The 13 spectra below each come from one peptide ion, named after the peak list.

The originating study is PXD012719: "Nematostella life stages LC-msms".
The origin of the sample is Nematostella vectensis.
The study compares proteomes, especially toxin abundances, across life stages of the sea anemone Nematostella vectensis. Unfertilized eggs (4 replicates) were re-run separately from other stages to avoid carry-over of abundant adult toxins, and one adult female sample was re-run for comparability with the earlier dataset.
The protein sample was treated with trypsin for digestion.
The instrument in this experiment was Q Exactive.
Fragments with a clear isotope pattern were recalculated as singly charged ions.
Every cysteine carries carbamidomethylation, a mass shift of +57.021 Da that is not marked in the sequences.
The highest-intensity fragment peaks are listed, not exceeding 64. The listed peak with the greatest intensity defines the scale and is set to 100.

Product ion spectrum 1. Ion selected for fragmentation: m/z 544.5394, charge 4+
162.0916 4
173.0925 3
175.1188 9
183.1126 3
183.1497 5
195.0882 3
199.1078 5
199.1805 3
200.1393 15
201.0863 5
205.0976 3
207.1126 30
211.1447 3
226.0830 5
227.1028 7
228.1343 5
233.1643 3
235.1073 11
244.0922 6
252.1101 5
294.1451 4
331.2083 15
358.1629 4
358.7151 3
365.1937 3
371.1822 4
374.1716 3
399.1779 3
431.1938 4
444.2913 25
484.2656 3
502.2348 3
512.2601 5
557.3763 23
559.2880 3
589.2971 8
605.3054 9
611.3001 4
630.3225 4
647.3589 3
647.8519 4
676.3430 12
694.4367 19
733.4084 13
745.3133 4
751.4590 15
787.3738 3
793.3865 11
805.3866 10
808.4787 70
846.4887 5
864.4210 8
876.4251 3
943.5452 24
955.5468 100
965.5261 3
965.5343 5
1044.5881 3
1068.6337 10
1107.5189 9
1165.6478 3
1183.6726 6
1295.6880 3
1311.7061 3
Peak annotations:
175.1188 → y1 +R
331.2083 → y3 +GV
444.2913 → y4 +L
557.3763 → y5 +L
694.4367 → y6 +H
751.4590 → y7 +G
808.4787 → y8 +G
955.5468 → y9 +F
1068.6337 → y10 +I
1311.7061 → y12 +EN
235.1073 → b2 +SF
589.2971 → b5 +KPE
793.3865 → b7 +FG
864.4210 → b8 +A
1107.5189 → b10 +EN
1165.6478 → y11-NH3
647.3589 → y12-H2O++
647.8519 → y12-NH3++
207.1126 → a2
173.0925 → int AE-CO
195.0882 → int GH
199.1078 → int PE-CO
200.1393 → int NI-CO
201.0863 → int AE
205.0976 → int FG
226.0830 → int EN-H2O
227.1028 → int PE
228.1343 → int NI
244.0922 → int EN
252.1101 → int GGH
365.1937 → int GGHL
374.1716 → int PEF
399.1779 → int FGGH
431.1938 → int PEFG
First choice: SFKPEFGAENIFGGHLLGVR
Reliability: 99%
Alternatives: none in contention
Modified residues: none
Calculated mass: 2174.1273 Da
Taxon: Nematostella vectensis
Order not shown by the fragments: S1-F2, K3-E5, F6-G7, E9-N10, G18-V19

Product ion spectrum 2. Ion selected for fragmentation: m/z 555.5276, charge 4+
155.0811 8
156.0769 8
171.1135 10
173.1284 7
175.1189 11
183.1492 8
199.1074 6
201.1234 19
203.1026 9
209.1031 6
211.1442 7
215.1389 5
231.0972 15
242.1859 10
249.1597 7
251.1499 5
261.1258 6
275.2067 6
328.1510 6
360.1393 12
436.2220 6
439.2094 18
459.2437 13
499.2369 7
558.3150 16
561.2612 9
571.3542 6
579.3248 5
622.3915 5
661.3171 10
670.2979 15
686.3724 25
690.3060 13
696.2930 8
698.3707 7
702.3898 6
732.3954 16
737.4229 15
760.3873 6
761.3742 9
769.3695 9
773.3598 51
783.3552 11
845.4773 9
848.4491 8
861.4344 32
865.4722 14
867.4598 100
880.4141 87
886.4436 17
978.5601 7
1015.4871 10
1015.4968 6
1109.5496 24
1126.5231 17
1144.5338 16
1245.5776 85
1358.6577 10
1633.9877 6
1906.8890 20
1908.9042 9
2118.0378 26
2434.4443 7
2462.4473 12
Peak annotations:
436.2220 → y4
773.3598 → y7 +HAE
886.4436 → y8 +I
1015.4871 → y9 +E
1144.5338 → y10 +E
1245.5776 → y11 +T
1358.6577 → y12 +I
2118.0378 → y18
199.1074 → b2 +TP
698.3707 → b6
861.4344 → b7 +Y
261.1258 → y2-NH3
499.2369 → y9-H2O++
1126.5231 → y10-H2O
171.1135 → a2
360.1393 → int TEE
760.3873 → int PLKEEY
First choice: TPLKEEYITEEIHAEGTMK
Reliability: 99%
Alternatives: none in contention
Modified residues: none
Calculated mass: 2218.0828 Da
Taxon: Nematostella vectensis
Order not shown by the fragments: L3-E6, H13-E15, G16-K19

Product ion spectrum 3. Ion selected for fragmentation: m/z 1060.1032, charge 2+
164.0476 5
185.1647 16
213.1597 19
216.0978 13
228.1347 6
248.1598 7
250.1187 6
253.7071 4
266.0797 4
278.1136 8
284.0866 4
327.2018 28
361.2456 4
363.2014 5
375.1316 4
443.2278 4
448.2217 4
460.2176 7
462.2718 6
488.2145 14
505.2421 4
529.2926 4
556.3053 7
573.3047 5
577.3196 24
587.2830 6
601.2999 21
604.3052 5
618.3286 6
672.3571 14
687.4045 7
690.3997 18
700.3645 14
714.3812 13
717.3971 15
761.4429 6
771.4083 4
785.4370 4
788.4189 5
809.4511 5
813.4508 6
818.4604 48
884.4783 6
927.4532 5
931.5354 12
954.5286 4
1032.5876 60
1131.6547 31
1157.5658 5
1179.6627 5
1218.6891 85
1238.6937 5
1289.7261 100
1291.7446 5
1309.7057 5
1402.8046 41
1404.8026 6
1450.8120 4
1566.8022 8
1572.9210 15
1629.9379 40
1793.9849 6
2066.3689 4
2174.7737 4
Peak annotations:
248.1598 → y2 +TK
361.2456 → y3 +I
577.3196 → y5 +SE
690.3997 → y6 +I
761.4429 → y7 +A
818.4604 → y8 +G
931.5354 → y9 +L
1032.5876 → y10 +T
1131.6547 → y11 +V
1218.6891 → y12 +S
1289.7261 → y13 +A
1402.8046 → y14 +L
1572.9210 → y16 +GL
213.1597 → b2 +LV
327.2018 → b3 +N
604.3052 → b6 +YGG
717.3971 → b7 +L
1629.9379 → b17
587.2830 → b6-NH3
700.3645 → b7-NH3
813.4508 → b8-NH3
884.4783 → b9-NH3
185.1647 → a2
228.1347 → int GGL
250.1187 → int NY-CO
278.1136 → int NY
First choice: LVNYGGLLASVTLGAISEITK
Reliability: 99%
Alternatives: none in contention
Modified residues: none
Calculated mass: 2118.1936 Da
Taxon: Nematostella vectensis
Order not shown by the fragments: L1-V2, Y4-G5, T20-K21

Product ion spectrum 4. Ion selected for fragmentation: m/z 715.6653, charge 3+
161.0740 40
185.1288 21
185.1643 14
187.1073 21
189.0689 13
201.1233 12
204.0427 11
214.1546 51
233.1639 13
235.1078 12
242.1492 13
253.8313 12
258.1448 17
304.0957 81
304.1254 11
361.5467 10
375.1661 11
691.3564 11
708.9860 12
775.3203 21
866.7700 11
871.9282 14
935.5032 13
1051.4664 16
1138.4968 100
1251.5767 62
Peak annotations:
775.3203 → y6
1051.4664 → y8 +YI
1138.4968 → y9 +S
1251.5767 → y10 +L
189.0689 → b2 +GM
304.0957 → b3 +D
161.0740 → a2
187.1073 → int VS
201.1233 → int LS
235.1078 → int SF
258.1448 → int SGI
First choice: GMDVSFSGILSYIECMAHK
Reliability: 90%
Alternatives: none in contention
Modified residues: only the fixed ones
Calculated mass: 2143.9741 Da
Taxon: Nematostella vectensis
Order not shown by the fragments: G1-M2, V4-I9, Y12-I13, E14-K19

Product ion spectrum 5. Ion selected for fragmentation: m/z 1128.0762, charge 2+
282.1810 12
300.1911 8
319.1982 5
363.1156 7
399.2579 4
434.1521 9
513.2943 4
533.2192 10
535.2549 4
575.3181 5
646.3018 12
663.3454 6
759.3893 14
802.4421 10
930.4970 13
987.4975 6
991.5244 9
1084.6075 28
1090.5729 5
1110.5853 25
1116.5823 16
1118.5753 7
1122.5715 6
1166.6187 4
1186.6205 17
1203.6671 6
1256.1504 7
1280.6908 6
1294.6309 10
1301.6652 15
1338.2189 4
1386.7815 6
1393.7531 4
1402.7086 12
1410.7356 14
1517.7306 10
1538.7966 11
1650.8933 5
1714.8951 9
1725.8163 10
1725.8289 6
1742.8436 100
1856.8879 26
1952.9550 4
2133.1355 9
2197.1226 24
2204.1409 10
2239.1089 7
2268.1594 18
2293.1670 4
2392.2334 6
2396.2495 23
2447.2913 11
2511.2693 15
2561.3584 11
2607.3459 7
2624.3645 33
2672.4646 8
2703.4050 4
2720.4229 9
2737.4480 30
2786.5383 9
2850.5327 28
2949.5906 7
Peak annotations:
319.1982 → y3 +TAK
575.3181 → y5 +QQ
802.4421 → y7 +NL
930.4970 → y8 +Q
1116.5823 → y9 +W
1301.6652 → y11 +NA
1402.7086 → y12 +T
1517.7306 → y13 +D
1742.8436 → y15 +PQ
1856.8879 → y16 +N
300.1911 → b3 +LSV
399.2579 → b4 +V
513.2943 → b5 +N
1725.8163 → y15-NH3
282.1810 → b3-H2O
First choice: LSVVNPQDTNAWQNLQQTAK
Reliability: 99%
Alternatives: none in contention
Modified residues: none
Calculated mass: 2254.1342 Da
Taxon: Nematostella vectensis
Order not shown by the fragments: L1-V3, P6-Q7, N10-A11, N14-L15, T18-K20

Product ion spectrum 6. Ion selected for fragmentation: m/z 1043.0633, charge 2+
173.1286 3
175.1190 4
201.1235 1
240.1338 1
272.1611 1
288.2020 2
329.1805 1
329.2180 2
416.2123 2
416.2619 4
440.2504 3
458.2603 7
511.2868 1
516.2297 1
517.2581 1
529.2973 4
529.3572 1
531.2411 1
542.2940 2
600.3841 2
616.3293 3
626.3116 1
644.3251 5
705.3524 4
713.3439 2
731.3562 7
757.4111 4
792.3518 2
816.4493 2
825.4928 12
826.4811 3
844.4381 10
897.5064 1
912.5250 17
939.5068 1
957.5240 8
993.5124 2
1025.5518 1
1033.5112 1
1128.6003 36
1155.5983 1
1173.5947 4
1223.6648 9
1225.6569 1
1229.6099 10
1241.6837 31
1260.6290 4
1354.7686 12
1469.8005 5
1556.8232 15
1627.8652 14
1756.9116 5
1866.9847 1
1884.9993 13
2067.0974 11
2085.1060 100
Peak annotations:
175.1190 → y1 +R
288.2020 → y2 +L
416.2619 → y3 +Q
600.3841 → y5 +AL
825.4928 → y7 +PQ
912.5250 → y8 +S
1128.6003 → y10 +SE
1241.6837 → y11 +I
1354.7686 → y12 +I
1469.8005 → y13 +D
1556.8232 → y14 +S
1627.8652 → y15 +A
1756.9116 → y16 +E
1884.9993 → y17 +K
201.1235 → b2 +SL
329.2180 → b3 +K
458.2603 → b4 +E
529.2973 → b5 +A
616.3293 → b6 +S
731.3562 → b7 +D
844.4381 → b8 +I
957.5240 → b9 +I
1173.5947 → b11 +SE
1260.6290 → b12 +S
1223.6648 → y11-H2O
1866.9847 → y17-H2O
440.2504 → b4-H2O
511.2868 → b5-H2O
713.3439 → b7-H2O
939.5068 → b9-H2O
1155.5983 → b11-H2O
173.1286 → a2
816.4493 → a8
2085.1060 → parent
329.1805 → int KEA
416.2123 → int KEAS
First choice: SLKEASDIISESPQALQLR
Reliability: 99%
Alternatives: none in contention
Modified residues: none
Calculated mass: 2084.1113 Da
Taxon: Nematostella vectensis
Order not shown by the fragments: S1-L2, S10-E11, P13-Q14, A15-L16

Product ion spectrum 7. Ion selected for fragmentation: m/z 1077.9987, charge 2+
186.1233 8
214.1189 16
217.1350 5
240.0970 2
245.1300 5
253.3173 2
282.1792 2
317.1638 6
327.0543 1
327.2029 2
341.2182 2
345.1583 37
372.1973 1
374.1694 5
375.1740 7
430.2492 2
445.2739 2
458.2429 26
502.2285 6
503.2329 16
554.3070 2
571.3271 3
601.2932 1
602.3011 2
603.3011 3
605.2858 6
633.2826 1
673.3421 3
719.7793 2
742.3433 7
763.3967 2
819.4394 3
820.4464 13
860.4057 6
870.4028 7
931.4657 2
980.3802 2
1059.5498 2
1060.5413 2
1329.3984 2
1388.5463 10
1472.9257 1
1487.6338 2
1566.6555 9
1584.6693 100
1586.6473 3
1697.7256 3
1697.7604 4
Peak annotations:
605.2858 → y5
742.3433 → y6 +H
870.4028 → y8 +GA
1388.5463 → y13
1487.6338 → y14 +V
1584.6693 → y15 +P
1697.7604 → y16 +L
214.1189 → b2 +NV
345.1583 → b3 +M
458.2429 → b4 +L
571.3271 → b5 +L
1566.6555 → y15-H2O
554.3070 → b5-NH3
186.1233 → a2
317.1638 → a3
430.2492 → a4
217.1350 → int ML-CO
245.1300 → int ML
First choice: NVMLLPVGACDDGAHSQNEK
Reliability: 90%
Alternatives: none in contention
Modified residues: only the fixed ones
Calculated mass: 2153.9834 Da
Taxon: Nematostella vectensis
Order not shown by the fragments: N1-V2, G8-D12, G13-A14, S16-K20

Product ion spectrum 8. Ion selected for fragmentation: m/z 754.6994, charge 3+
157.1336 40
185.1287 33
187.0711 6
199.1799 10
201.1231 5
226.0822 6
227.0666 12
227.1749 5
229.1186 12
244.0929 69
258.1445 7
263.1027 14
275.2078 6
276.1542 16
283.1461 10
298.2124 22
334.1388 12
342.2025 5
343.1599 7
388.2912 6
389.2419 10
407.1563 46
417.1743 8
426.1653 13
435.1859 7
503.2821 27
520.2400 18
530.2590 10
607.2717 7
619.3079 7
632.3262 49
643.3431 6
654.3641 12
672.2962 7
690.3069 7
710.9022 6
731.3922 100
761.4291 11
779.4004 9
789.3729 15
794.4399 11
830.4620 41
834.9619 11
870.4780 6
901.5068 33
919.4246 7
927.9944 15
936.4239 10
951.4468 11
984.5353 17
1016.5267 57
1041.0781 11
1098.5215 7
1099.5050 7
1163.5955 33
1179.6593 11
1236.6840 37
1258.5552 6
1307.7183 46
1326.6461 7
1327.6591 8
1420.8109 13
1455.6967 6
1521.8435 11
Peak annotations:
276.1542 → y2 +EK
389.2419 → y3 +L
503.2821 → y4 +N
632.3262 → y5 +E
731.3922 → y6 +V
830.4620 → y7 +V
901.5068 → y8 +A
1016.5267 → y9 +D
1163.5955 → y10 +F
1326.6461 → y11 +Y
1455.6967 → y12 +E
244.0929 → b2 +DQ
407.1563 → b3 +Y
520.2400 → b4 +L
607.2717 → b5 +S
936.4239 → b8 +TVE
1099.5050 → b9 +Y
258.1445 → y2-H2O
226.0822 → b2-H2O
227.0666 → b2-NH3
690.3069 → b6-H2O
789.3729 → b7-H2O
187.0711 → int DA
201.1231 → int LS
229.1186 → int VE
263.1027 → int FD
334.1388 → int FDA
343.1599 → int VEN
426.1653 → int YFD
1327.6591 → y11 13C
First choice: DQYLSTVEYFDAVVENLEK
Reliability: 99%
Alternatives: none in contention
Modified residues: none
Calculated mass: 2261.0740 Da
Taxon: Nematostella vectensis
Order not shown by the fragments: D1-Q2, T6-V7, E18-K19

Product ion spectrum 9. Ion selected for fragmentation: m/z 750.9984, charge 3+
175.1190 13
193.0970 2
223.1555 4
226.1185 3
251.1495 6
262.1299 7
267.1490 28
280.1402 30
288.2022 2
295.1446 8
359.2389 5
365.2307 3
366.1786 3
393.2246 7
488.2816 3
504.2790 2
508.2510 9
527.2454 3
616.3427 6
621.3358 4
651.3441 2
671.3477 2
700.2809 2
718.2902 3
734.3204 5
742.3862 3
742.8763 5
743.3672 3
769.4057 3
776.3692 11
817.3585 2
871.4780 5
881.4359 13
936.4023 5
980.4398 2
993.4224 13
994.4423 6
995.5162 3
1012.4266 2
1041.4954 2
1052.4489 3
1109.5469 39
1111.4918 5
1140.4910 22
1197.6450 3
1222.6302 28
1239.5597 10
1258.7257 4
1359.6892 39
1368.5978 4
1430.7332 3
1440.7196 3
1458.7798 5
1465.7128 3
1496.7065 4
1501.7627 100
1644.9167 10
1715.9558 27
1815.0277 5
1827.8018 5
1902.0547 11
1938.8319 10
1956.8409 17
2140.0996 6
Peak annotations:
175.1190 → y1 +R
288.2022 → y2 +L
359.2389 → y3 +A
488.2816 → y4 +E
616.3427 → y5 +Q
776.3692 → y6 +C
936.4023 → y7 +C
993.4224 → y8 +G
1140.4910 → y9 +F
1239.5597 → y10 +V
1368.5978 → y11 +E
1496.7065 → y12 +K
1827.8018 → y15 +DTD
1956.8409 → y16 +E
1052.4489 → y17++ +F
295.1446 → b2 +FF
1012.4266 → b8
1111.4918 → b9 +V
1938.8319 → y16-H2O
267.1490 → a2
504.2790 → int KEVF
First choice: FFEDTDKEVFGCCQEALR
Reliability: 99%
Alternatives: none in contention
Modified residues: only the fixed ones
Calculated mass: 2249.9722 Da
Taxon: Nematostella vectensis
Order not shown by the fragments: D4-D6

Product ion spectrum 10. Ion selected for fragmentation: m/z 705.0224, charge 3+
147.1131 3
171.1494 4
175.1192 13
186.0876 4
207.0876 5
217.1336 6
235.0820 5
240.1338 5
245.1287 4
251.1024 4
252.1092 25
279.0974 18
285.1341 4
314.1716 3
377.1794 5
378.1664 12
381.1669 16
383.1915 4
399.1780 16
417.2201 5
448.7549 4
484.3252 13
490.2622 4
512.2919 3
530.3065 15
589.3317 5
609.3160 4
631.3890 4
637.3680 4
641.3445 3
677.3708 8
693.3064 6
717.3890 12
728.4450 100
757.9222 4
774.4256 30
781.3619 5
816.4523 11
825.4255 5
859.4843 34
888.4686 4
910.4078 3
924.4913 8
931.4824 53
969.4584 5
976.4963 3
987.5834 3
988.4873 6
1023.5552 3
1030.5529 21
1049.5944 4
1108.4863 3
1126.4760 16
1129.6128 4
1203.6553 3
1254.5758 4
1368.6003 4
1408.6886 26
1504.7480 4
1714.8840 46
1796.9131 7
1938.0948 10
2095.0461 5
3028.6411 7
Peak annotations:
175.1192 → y1 +R
484.3252 → y4 +PVI
631.3890 → y5 +F
728.4450 → y6 +P
859.4843 → y7 +M
987.5834 → y8 +K
1203.6553 → y10 +SE
1504.7480 → y13 +GDE
1714.8840 → y15 +PI
931.4824 → y16++ +F
252.1092 → b2 +HN
399.1780 → b3 +F
609.3160 → b5 +PI
781.3619 → b7 +GD
910.4078 → b8 +E
1126.4760 → b10 +SE
1254.5758 → b11 +K
693.3064 → b12++ +M
235.0820 → b2-NH3
381.1669 → b3-H2O
1368.6003 → b12-NH3
217.1336 → int FP-CO
245.1287 → int FP
383.1915 → int PIGD
First choice: HNFPIGDESEKMPFPVIR
Reliability: 99%
Alternatives: none in contention
Modified residues: none
Calculated mass: 2112.0462 Da
Taxon: Nematostella vectensis
Order not shown by the fragments: H1-N2, P4-I5, G6-D7, S9-E10, P15-I17

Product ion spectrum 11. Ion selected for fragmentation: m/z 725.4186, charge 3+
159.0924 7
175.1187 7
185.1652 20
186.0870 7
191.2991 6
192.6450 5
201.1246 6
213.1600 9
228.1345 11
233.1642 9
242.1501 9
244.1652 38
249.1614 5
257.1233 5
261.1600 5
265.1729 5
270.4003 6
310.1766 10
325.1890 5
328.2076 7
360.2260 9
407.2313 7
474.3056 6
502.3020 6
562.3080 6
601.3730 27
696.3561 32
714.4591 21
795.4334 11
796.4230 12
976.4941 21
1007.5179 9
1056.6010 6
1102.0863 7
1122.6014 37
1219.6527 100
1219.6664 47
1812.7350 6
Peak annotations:
244.1652 → y2 +PK
407.2313 → y3 +Y
1122.6014 → y9
1219.6527 → y10 +P
213.1600 → b2 +IV
360.2260 → b3 +F
601.3730 → b6 +LAG
714.4591 → b7 +I
502.3020 → y4-H2O
185.1652 → a2
233.1642 → int FL-CO
242.1501 → int LQ
261.1600 → int FL
325.1890 → int NPL
First choice: IVFLAGILQPPFFNPLYPK
Reliability: 90%
Alternatives: none in contention
Modified residues: none
Calculated mass: 2173.2340 Da
Taxon: Nematostella vectensis
Order not shown by the fragments: I1-V2, L4-G6, L8-Q9, P11-L16, P18-K19

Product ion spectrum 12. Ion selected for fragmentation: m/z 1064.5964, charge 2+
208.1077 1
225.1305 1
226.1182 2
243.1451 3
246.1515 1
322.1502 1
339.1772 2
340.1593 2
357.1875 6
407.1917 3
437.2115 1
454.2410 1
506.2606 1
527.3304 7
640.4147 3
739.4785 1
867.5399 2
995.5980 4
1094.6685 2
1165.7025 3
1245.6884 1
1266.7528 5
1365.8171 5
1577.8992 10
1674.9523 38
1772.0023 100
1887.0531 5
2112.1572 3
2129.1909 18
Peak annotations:
527.3304 → y5
640.4147 → y6 +L
739.4785 → y7 +V
867.5399 → y8 +Q
995.5980 → y9 +Q
1094.6685 → y10 +V
1165.7025 → y11 +A
1266.7528 → y12 +T
1365.8171 → y13 +V
1577.8992 → y15 +PD
1674.9523 → y16 +P
1772.0023 → y17 +P
243.1451 → b2 +NK
357.1875 → b3 +N
454.2410 → b4 +P
226.1182 → b2-NH3
339.1772 → b3-H2O
340.1593 → b3-NH3
437.2115 → b4-NH3
407.1917 → int PPPD
506.2606 → int PPPDV
First choice: NKNPPPDVTAVQQVLPAIAR
Reliability: 99%
Alternatives: none in contention
Modified residues: none
Calculated mass: 2127.1800 Da
Taxon: Nematostella vectensis
Order not shown by the fragments: N1-K2, P6-D7, P16-R20

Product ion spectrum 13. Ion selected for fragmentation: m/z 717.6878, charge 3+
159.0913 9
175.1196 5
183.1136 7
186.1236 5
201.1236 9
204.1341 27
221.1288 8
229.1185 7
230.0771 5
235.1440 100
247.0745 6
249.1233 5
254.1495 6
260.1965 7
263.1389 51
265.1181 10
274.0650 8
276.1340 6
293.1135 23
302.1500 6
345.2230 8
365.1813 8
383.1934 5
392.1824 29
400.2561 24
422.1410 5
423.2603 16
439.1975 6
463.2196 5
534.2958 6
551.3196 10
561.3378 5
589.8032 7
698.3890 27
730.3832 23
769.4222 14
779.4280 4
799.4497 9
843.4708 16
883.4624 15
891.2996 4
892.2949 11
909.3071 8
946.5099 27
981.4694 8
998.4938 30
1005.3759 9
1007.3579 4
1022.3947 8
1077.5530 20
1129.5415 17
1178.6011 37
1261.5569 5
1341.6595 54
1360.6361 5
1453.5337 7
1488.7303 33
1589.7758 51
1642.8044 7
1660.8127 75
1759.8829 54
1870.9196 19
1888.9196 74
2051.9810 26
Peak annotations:
204.1341 → y2 +GK
400.2561 → y4 +PV
946.5099 → y8
1077.5530 → y9 +M
1178.6011 → y10 +T
589.8032 → y10++
1341.6595 → y11 +Y
1488.7303 → y12 +F
1589.7758 → y13 +T
1660.8127 → y14 +A
1759.8829 → y15 +V
1888.9196 → y16 +E
2051.9810 → y17 +Y
263.1389 → b2 +VY
392.1824 → b3 +E
186.1236 → y2-H2O
1642.8044 → y14-H2O
1870.9196 → y16-H2O
235.1440 → a2
201.1236 → int EV-CO
221.1288 → int TF-CO
229.1185 → int EV
249.1233 → int TF
254.1495 → int PVG
265.1181 → int YT
293.1135 → int YE
383.1934 → int EPVG
463.2196 → int YEVA
First choice: VYEVATFYTMFNREPVGK
Reliability: 99%
Alternatives: none in contention
Modified residues: none
Calculated mass: 2150.0507 Da
Taxon: Nematostella vectensis
Order not shown by the fragments: F11-E14, P15-V16, G17-K18